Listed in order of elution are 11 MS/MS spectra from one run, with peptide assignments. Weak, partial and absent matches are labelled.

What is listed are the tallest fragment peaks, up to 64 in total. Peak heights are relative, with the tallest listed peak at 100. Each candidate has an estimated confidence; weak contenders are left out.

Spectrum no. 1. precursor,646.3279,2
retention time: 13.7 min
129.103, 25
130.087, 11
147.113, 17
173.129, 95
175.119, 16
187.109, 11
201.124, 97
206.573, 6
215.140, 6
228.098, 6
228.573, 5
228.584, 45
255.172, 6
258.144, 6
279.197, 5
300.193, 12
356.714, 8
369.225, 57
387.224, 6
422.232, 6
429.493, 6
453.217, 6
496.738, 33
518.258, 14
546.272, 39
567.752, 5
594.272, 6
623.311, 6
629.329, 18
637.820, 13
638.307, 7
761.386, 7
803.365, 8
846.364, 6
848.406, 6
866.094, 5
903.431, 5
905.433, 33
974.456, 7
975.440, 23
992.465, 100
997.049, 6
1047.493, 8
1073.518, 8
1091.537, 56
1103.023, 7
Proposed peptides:
1. SLVSGSDKENQK (0.99)
Molecular formula: C52H90N16O22
Fragment assignments: 129.103 [y1-H2O] | 130.087 [y1-NH3] | 147.113 [y1] | 173.129 [a2] | 187.109 [VS internal] | 201.124 [b2] | 258.144 [y2-NH3] | 300.193 [b3] | 387.224 [b4] | 453.217 [y8++] | 496.738 [y9++] | 518.258 [y4] | 546.272 [y10++] | 629.329 [y5-NH3] | 637.820 [p-NH3++] | 761.386 [y6] | 848.406 [y7] | 905.433 [y8] | 974.456 [y9-H2O] | 975.440 [y9-NH3] | 992.465 [y9] | 1073.518 [y10-H2O] | 1091.537 [y10]

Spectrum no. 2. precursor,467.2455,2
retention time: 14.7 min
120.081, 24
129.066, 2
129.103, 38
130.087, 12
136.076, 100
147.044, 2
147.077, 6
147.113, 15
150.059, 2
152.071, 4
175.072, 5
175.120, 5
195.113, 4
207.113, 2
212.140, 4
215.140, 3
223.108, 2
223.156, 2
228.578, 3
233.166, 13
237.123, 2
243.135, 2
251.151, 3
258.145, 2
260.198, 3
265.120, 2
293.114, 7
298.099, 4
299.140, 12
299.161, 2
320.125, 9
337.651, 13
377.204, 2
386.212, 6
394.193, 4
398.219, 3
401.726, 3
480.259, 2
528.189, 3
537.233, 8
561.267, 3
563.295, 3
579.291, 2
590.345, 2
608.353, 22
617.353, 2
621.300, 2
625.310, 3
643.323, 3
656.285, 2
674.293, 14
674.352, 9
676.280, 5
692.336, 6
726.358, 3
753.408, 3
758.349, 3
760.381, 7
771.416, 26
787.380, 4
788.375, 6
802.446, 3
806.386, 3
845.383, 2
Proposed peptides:
1. QEERMLK (0.60)
Fragment assignments: 129.103 [y1-H2O] | 130.087 [y1-NH3] | 147.113 [y1] | 260.198 [y2] | 337.651 [b5++] | 394.193 [b6++] | 656.285 [b5-H2O] | 674.293 [b5] | 787.380 [b6]

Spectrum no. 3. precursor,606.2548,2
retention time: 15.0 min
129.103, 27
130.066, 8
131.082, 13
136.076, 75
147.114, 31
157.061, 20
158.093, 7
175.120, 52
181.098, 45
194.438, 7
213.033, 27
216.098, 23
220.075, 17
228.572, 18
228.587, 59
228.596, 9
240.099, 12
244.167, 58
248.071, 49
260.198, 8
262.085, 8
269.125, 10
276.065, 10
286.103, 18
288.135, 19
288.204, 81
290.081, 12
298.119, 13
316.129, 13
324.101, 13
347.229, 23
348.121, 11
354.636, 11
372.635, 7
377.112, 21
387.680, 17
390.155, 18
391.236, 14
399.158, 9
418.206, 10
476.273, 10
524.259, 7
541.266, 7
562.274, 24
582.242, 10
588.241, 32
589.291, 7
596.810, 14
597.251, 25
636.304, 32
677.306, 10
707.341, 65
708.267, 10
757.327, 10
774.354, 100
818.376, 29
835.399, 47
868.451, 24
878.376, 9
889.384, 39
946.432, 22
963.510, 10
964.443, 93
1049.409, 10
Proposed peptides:
1. SC(+57.02)EQAC(+57.02)ESLK (0.99)
Molecular formula: C46H78N14O20S2
Fragment assignments: 129.103 [y1-H2O] | 147.114 [y1] | 220.075 [a2] | 248.071 [b2] | 260.198 [y2] | 347.229 [y3] | 377.112 [b3] | 418.206 [y7++] | 476.273 [y4] | 597.251 [p-H2O++] | 636.304 [y5] | 707.341 [y6] | 818.376 [y7-NH3] | 835.399 [y7] | 946.432 [y8-H2O] | 964.443 [y8]

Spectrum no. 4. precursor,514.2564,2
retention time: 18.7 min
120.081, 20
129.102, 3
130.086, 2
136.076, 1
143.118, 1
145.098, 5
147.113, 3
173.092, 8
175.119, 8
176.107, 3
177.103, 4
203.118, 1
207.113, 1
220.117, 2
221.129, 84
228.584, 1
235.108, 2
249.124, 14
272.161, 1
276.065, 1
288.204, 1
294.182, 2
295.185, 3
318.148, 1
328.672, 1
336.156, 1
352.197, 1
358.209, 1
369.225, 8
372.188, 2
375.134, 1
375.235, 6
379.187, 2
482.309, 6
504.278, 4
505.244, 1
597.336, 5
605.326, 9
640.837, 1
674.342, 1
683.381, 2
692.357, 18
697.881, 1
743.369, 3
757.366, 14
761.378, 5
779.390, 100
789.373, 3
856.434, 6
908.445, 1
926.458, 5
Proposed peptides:
1. TFSSTESLR (0.99)
Molecular formula: C43H70N12O17
Fragment assignments: 120.081 [imm(F)] | 175.119 [y1] | 207.113 [FS-CO internal] | 221.129 [a2] | 235.108 [FS internal] | 249.124 [b2] | 288.204 [y2] | 318.148 [b3-H2O] | 336.156 [b3] | 358.209 [y3-NH3] | 375.235 [y3] | 504.278 [y4] | 605.326 [y5] | 674.342 [y6-H2O] | 692.357 [y6] | 761.378 [y7-H2O] | 779.390 [y7] | 908.445 [y8-H2O] | 926.458 [y8]

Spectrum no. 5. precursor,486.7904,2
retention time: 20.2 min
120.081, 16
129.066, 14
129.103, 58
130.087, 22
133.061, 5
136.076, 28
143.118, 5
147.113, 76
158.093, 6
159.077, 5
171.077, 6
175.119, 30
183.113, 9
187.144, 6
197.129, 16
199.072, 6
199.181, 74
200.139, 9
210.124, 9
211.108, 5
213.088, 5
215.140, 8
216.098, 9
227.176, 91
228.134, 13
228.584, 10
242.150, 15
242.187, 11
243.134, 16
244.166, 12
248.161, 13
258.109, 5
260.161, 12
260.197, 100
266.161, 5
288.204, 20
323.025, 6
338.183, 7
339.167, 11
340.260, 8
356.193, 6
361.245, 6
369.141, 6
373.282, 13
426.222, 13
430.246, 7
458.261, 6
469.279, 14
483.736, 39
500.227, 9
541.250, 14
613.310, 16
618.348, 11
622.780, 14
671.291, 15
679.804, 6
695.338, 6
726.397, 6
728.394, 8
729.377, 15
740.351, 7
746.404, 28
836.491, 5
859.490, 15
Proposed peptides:
1. LLQEQLTK (0.99)
Molecular formula: C43H77N11O14
Fragment assignments: 129.103 [y1-H2O] | 130.087 [y1-NH3] | 147.113 [y1] | 199.181 [a2] | 227.176 [b2] | 248.161 [y2] | 361.245 [y3] | 430.246 [y7++] | 618.348 [y5] | 728.394 [y6-H2O] | 729.377 [y6-NH3] | 746.404 [y6] | 859.490 [y7]

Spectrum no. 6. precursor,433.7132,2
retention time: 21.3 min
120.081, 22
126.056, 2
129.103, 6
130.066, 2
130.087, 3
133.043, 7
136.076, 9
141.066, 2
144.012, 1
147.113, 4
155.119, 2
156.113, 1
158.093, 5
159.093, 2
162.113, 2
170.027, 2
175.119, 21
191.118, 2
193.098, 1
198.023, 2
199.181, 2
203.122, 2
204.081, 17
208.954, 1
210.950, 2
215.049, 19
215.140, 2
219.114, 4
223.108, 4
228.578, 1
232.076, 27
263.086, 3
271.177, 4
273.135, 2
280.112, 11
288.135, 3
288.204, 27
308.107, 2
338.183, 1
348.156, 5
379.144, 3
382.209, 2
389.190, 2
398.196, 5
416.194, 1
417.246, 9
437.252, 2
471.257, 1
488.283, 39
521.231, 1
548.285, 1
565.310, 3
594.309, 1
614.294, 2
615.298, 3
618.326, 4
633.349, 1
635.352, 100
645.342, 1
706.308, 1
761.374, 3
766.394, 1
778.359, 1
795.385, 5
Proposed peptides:
1. AC(+57.02)FAELR (0.99)
Molecular formula: C37H59N11O11S
Fragment assignments: 120.081 [imm(F)] | 133.043 [imm(C(cam))] | 158.093 [y1-NH3] | 175.119 [y1] | 191.118 [FA-CO internal] | 204.081 [a2] | 219.114 [FA internal] | 232.076 [b2] | 271.177 [y2-NH3] | 280.112 [C(+57.02)F-CO internal] | 288.204 [y2] | 308.107 [C(+57.02)F internal] | 348.156 [FAE internal] | 379.144 [b3] | 389.190 [y6-H2O++] | 398.196 [y6++] | 417.246 [y3] | 471.257 [y4-NH3] | 488.283 [y4] | 618.326 [y5-NH3] | 635.352 [y5] | 778.359 [y6-NH3] | 795.385 [y6]

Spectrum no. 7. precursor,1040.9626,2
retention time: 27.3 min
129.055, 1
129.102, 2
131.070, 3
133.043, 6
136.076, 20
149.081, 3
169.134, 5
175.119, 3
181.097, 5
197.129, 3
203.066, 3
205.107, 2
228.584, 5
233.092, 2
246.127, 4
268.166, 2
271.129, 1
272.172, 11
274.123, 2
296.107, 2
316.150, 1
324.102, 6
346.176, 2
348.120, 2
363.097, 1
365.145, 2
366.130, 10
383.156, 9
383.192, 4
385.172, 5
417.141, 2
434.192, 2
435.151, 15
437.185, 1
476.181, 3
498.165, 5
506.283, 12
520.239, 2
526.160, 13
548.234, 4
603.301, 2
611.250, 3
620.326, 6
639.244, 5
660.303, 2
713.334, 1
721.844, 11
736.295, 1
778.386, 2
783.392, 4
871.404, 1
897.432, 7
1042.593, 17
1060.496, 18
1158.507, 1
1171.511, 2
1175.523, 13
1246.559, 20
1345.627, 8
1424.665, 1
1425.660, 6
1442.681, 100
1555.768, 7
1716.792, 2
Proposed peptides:
1. SDYC(+57.02)LPVADYNYNPHPR (0.99)
Molecular formula: C92H129N25O29S
Fragment assignments: 133.043 [imm(C(cam))] | 136.076 [imm(Y)] | 169.134 [PV-CO internal] | 175.119 [y1] | 197.129 [PV internal] | 203.066 [b2] | 246.127 [C(+57.02)L-CO internal] | 268.166 [PVA internal] | 272.172 [y2] | 274.123 [C(+57.02)L internal] | 296.107 [YC(+57.02)-CO internal] | 324.102 [YC(+57.02) internal] | 348.120 [b3-H2O] | 366.130 [b3] | 383.192 [PVAD internal] | 437.185 [YC(+57.02)L internal] | 498.165 [a4] | 506.283 [y4] | 526.160 [b4] | 603.301 [y5-NH3] | 611.250 [a5] | 620.326 [y5] | 639.244 [b5] | 660.303 [PVADYN internal] | 713.334 [y12-NH3++] | 721.844 [y12++] | 736.295 [b6] | 778.386 [y13++] | 783.392 [y6] | 897.432 [y7] | 1060.496 [y8] | 1175.523 [y9] | 1246.559 [y10] | 1345.627 [y11] | 1424.665 [y12-H2O] | 1425.660 [y12-NH3] | 1442.681 [y12] | 1555.768 [y13]

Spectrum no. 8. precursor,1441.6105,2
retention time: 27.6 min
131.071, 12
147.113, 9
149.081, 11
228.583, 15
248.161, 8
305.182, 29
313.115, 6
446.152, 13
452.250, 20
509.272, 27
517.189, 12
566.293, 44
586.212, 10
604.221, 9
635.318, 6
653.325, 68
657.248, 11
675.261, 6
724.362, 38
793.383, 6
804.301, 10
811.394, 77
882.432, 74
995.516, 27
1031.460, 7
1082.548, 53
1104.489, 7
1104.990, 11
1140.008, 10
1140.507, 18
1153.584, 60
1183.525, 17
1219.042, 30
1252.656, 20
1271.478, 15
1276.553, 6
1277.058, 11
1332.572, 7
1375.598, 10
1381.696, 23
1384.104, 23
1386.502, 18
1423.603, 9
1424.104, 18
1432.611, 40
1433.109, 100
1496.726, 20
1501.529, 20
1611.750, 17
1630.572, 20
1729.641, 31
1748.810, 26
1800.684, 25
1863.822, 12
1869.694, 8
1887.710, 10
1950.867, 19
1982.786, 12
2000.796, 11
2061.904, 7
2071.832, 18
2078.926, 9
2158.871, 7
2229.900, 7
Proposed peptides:
1. DSQDASAEQSDHDDEVASLASASGGFGTK (0.99)
Molecular formula: C115H176N34O53
Fragment assignments: 147.113 [y1] | 248.161 [y2] | 305.182 [y3] | 313.115 [b3-H2O] | 446.152 [b4] | 452.250 [y4] | 509.272 [y5] | 517.189 [b5] | 566.293 [y6] | 586.212 [b6-H2O] | 604.221 [b6] | 635.318 [y7-H2O] | 653.325 [y7] | 657.248 [b7-H2O] | 675.261 [b7] | 724.362 [y8] | 793.383 [y9-H2O] | 804.301 [b8] | 811.394 [y9] | 882.432 [y10] | 995.516 [y11] | 1031.460 [y21-NH3++] | 1082.548 [y12] | 1104.489 [y22++] | 1104.990 [y22++ iso1] | 1140.008 [y23++] | 1140.507 [y23++ iso1] | 1153.584 [y13] | 1183.525 [y24++] | 1219.042 [y25++] | 1252.656 [y14] | 1271.478 [b12] | 1276.553 [y26++] | 1277.058 [y26++ iso1] | 1375.598 [y28-NH3++] | 1381.696 [y15] | 1384.104 [y28++] | 1386.502 [b13] | 1432.611 [p-H2O++] | 1433.109 [p-NH3++] | 1496.726 [y16] | 1501.529 [b14] | 1611.750 [y17] | 1630.572 [b15] | 1729.641 [b16] | 1748.810 [y18] | 1800.684 [b17] | 1863.822 [y19] | 1869.694 [b18-H2O] | 1887.710 [b18] | 1950.867 [y20] | 1982.786 [b19-H2O] | 2000.796 [b19] | 2061.904 [y21-NH3] | 2071.832 [b20] | 2078.926 [y21] | 2158.871 [b21] | 2229.900 [b22]

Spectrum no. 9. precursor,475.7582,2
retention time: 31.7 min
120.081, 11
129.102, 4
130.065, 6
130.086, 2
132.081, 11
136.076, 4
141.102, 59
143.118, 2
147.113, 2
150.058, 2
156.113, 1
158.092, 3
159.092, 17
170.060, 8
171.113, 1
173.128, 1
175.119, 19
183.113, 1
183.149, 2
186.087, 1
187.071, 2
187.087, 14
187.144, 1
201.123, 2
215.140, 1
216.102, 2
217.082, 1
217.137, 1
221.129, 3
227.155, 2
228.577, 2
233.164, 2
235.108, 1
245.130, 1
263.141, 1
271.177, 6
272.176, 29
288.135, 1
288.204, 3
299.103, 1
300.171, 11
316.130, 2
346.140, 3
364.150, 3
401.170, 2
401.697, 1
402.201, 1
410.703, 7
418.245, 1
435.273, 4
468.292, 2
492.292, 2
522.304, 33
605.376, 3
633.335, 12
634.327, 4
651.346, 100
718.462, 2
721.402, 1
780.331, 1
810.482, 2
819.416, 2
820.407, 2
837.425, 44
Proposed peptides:
1. LWESFIR (0.99)
Molecular formula: C46H67N11O11
Fragment assignments: 120.081 [imm(F)] | 158.092 [y1-NH3] | 159.092 [imm(W)] | 175.119 [y1] | 217.082 [ES internal] | 235.108 [SF internal] | 271.177 [y2-NH3] | 272.176 [a2] | 288.135 [WE-CO internal] | 288.204 [y2] | 300.171 [b2] | 316.130 [WE internal] | 346.140 [ESF-H2O internal] | 364.150 [ESF internal] | 410.703 [y6-NH3++] | 418.245 [y3-NH3] | 435.273 [y3] | 522.304 [y4] | 633.335 [y5-H2O] | 651.346 [y5] | 819.416 [y6-H2O] | 820.407 [y6-NH3] | 837.425 [y6]

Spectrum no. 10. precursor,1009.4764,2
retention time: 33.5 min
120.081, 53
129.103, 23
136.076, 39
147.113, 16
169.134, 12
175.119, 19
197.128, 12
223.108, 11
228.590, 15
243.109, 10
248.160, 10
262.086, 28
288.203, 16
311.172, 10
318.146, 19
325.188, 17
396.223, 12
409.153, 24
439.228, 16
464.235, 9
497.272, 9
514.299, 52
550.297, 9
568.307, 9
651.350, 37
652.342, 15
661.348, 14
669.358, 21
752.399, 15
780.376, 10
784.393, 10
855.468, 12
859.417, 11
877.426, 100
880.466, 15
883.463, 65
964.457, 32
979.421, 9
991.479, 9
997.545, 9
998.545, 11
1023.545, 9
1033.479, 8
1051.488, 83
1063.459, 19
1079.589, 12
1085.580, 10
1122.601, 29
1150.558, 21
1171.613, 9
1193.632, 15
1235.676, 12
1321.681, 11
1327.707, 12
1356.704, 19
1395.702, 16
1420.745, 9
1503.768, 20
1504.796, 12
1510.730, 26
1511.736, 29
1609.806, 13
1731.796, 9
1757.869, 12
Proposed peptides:
1. TC(+57.02)FVDC(+57.02)LIEQTHPEIR (0.99)
Molecular formula: C86H136N24O28S2
Fragment assignments: 120.081 [imm(F)] | 175.119 [y1] | 262.086 [b2] | 288.203 [y2] | 409.153 [b3] | 497.272 [y4-NH3] | 514.299 [y4] | 651.350 [y5] | 752.399 [y6] | 880.466 [y7] | 1122.601 [y9] | 1235.676 [y10] | 1395.702 [y11] | 1510.730 [y12] | 1511.736 [y12 iso1] | 1609.806 [y13]

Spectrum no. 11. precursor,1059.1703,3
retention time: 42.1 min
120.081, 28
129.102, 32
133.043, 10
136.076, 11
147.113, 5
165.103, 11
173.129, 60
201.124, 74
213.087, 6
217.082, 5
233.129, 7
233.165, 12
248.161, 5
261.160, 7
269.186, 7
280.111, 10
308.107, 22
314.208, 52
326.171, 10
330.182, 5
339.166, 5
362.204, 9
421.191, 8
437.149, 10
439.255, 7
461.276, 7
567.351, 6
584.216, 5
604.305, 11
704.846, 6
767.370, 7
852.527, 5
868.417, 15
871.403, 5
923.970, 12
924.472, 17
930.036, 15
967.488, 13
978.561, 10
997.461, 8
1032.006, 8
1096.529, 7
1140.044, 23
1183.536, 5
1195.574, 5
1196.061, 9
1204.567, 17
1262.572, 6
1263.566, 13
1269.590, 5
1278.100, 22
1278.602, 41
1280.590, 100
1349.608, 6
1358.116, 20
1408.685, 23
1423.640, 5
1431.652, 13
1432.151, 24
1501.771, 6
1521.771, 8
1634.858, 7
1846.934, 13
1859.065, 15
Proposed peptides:
1. SLLFC(+57.02)FESEESPDLLKPWETYNQNTK (0.99)
Molecular formula: C143H211N33O47S
Fragment assignments: 120.081 [imm(F)] | 129.102 [y1-H2O] | 133.043 [imm(C(cam))] | 136.076 [imm(Y)] | 147.113 [y1] | 173.129 [a2] | 201.124 [b2] | 213.087 [PD internal] | 217.082 [ES internal] | 233.165 [LF-CO internal] | 248.161 [y2] | 261.160 [LF internal] | 280.111 [FC(+57.02)-CO internal] | 308.107 [FC(+57.02) internal] | 314.208 [b3] | 326.171 [PDL internal] | 362.204 [y3] | 421.191 [LFC(+57.02) internal] | 437.149 [C(+57.02)FE internal] | 439.255 [PDLL internal] | 461.276 [b4] | 567.351 [PDLLK internal] | 584.216 [FC(+57.02)FE internal] | 604.305 [y5] | 704.846 [y11++] | 767.370 [y6] | 868.417 [y7] | 923.970 [y15++] | 924.472 [y15++ iso1] | 967.488 [y16++] | 997.461 [y8] | 1032.006 [y17++] | 1096.529 [y18++] | 1140.044 [y19++] | 1183.536 [y9] | 1196.061 [b20-H2O++] | 1204.567 [y20++] | 1262.572 [y10-H2O] | 1263.566 [y10-NH3] | 1269.590 [y21-NH3++] | 1278.100 [y21++] | 1278.602 [y21++ iso1] | 1280.590 [y10] | 1349.608 [y22-NH3++] | 1358.116 [y22++] | 1408.685 [y11] | 1431.652 [y23++] | 1432.151 [y23++ iso1] | 1521.771 [y12] | 1634.858 [y13] | 1846.934 [y15]

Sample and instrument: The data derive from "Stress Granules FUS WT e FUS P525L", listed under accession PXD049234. The sample is from Homo sapiens. Sample conditions: material: stress granule immunoprecipitate; genotype: FUS wild type; treatment: anti-GFP pull-down (GFP-G3BP1); stress: sodium arsenite 0.5 mM. Protein digestion was performed with trypsin. Data were collected with HCD fragmentation on Orbitrap Exploris 480.